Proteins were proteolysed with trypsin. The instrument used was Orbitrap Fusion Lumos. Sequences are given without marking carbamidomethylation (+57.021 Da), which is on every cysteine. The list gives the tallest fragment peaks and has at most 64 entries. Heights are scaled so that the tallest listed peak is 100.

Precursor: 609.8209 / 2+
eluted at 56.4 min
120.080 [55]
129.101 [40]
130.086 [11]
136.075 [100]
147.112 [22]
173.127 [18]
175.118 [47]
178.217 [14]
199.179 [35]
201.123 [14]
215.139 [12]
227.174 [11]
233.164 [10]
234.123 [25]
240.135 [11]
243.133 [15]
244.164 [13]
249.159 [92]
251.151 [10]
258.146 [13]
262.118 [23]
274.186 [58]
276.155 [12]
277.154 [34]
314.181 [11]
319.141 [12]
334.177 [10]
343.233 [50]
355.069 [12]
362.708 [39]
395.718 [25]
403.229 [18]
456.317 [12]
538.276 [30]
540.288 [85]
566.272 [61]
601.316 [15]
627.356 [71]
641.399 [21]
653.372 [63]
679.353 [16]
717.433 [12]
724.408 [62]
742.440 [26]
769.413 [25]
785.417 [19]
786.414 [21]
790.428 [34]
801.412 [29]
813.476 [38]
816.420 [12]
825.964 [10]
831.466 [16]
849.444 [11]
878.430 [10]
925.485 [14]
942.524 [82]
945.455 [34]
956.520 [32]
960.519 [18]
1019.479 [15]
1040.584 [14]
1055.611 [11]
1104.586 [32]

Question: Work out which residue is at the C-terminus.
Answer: Arginine, written R.

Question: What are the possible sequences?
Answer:
1. [Gln->pyro-Glu]-QGIFHIHEVR 99%

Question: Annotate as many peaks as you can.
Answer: 120.080 -> imm. F | 175.118 -> y1 | 274.186 -> y2 | 395.718 -> y6^2 | 403.229 -> y3 | 538.276 -> a5 | 540.288 -> y4 | 566.272 -> b5 | 653.372 -> y5 | 679.353 -> b6 | 790.428 -> y6 | 816.420 -> b7 | 945.455 -> b8

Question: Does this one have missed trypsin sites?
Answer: The peptide contains none.

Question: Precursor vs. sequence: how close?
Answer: The computed m/z is 609.8225; the error is therefore -2.7 ppm.

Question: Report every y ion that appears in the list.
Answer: y1, y2, y3, y4, y5 and y6.